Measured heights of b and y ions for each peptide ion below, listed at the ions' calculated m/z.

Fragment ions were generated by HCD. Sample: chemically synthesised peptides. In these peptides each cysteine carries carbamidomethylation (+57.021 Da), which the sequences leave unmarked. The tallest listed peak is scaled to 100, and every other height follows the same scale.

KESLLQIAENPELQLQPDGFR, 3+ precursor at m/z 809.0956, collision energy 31
173.092 ... 1 "b(3) 2+"
175.119 ... 6 "y(1)"
258.145 ... 2 "b(2)"
286.176 ... 1 "b(5) 2+"
296.148 ... 4 "y(5) 2+"
322.187 ... 2 "y(2)"
345.177 ... 1 "b(3)"
350.205 ... 2 "b(6) 2+"
379.209 ... 33 "y(3)"
406.747 ... 2 "b(7) 2+"
458.261 ... 4 "b(4)"
480.749 ... 1 "y(8) 2+"
494.236 ... 7 "y(4)"
506.787 ... 2 "b(9) 2+"
537.291 ... 1 "y(9) 2+"
563.809 ... 6 "b(10) 2+"
571.345 ... 10 "b(5)"
591.289 ... 100 "y(5)"
612.335 ... 4 "b(11) 2+"
650.338 ... 11 "y(11) 2+"
676.856 ... 8 "b(12) 2+"
699.404 ... 14 "b(6)"
707.360 ... 1 "y(12) 2+"
719.347 ... 37 "y(6)"
733.398 ... 3 "b(13) 2+"
797.428 ... 3 "b(14) 2+"
812.488 ... 19 "b(7)"
832.431 ... 38 "y(7)"
853.970 ... 2 "b(15) 2+"
883.525 ... 8 "b(8)"
960.490 ... 27 "y(8)"
1012.567 ... 10 "b(9)"
1073.574 ... 20 "y(9)"
1126.610 ... 23 "b(10)"
1202.616 ... 3 "y(10)"
1299.669 ... 8 "y(11)"
1352.706 ... 7 "b(12)"
1413.712 ... 2 "y(12)"
1465.790 ... 4 "b(13)"
1593.848 ... 1 "b(14)"

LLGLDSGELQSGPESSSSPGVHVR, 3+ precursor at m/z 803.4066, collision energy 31
175.119 ... 23 "y(1)"
206.127 ... 2 "y(3) 2+"
227.175 ... 79 "b(2)"
274.187 ... 18 "y(2)"
284.197 ... 84 "b(3)"
332.698 ... 34 "y(6) 2+"
376.214 ... 7 "y(7) 2+"
397.281 ... 7 "b(4)"
411.246 ... 44 "y(3)"
419.730 ... 2 "y(8) 2+"
463.246 ... 2 "y(9) 2+"
506.762 ... 7 "y(10) 2+"
510.315 ... 5 "y(4)"
512.308 ... 10 "b(5)"
567.336 ... 11 "y(5)"
599.340 ... 3 "b(6)"
619.810 ... 26 "y(12) 2+"
648.321 ... 18 "y(13) 2+"
656.361 ... 2 "b(7)"
664.389 ... 100 "y(6)"
691.837 ... 19 "y(14) 2+"
751.421 ... 37 "y(7)"
755.866 ... 9 "y(15) 2+"
785.404 ... 18 "b(8)"
812.408 ... 14 "y(16) 2+"
838.453 ... 39 "y(8)"
876.929 ... 3 "y(17) 2+"
898.488 ... 7 "b(9)"
905.440 ... 12 "y(18) 2+"
925.485 ... 33 "y(9)"
948.956 ... 17 "y(19) 2+"
1006.469 ... 26 "y(20) 2+"
1012.517 ... 38 "y(10)"
1026.547 ... 6 "b(10)"
1063.011 ... 7 "y(21) 2+"
1091.522 ... 54 "y(22) 2+"
1113.579 ... 3 "b(11)"
1141.560 ... 6 "y(11)"
1148.064 ... 7 "y(23) 2+"
1170.600 ... 5 "b(12)"
1238.612 ... 25 "y(12)"
1295.634 ... 25 "y(13)"
1382.666 ... 32 "y(14)"
1510.724 ... 9 "y(15)"
1623.808 ... 3 "y(16)"

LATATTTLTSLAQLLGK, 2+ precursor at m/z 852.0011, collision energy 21
147.113 ... 11 "y(1)"
185.128 ... 6 "b(2)"
204.134 ... 71 "y(2)"
286.176 ... 13 "b(3)"
317.218 ... 31 "y(3)"
357.213 ... 13 "b(4)"
430.302 ... 19 "y(4)"
458.261 ... 20 "b(5)"
558.361 ... 25 "y(5)"
559.309 ... 13 "b(6)"
629.398 ... 35 "y(6)"
660.356 ... 13 "b(7)"
742.482 ... 22 "y(7)"
759.940 ... 28 "y(15) 2+"
773.440 ... 23 "b(8)"
829.514 ... 57 "y(8)"
874.488 ... 17 "b(9)"
930.562 ... 100 "y(9)"
961.520 ... 9 "b(10)"
1043.646 ... 45 "y(10)"
1074.604 ... 7 "b(11)"
1144.694 ... 45 "y(11)"
1245.741 ... 46 "y(12)"
1273.700 ... 10 "b(13)"
1346.789 ... 34 "y(13)"
1386.784 ... 14 "b(14)"
1417.826 ... 7 "y(14)"
1499.868 ... 17 "b(15)"
1518.874 ... 5 "y(15)"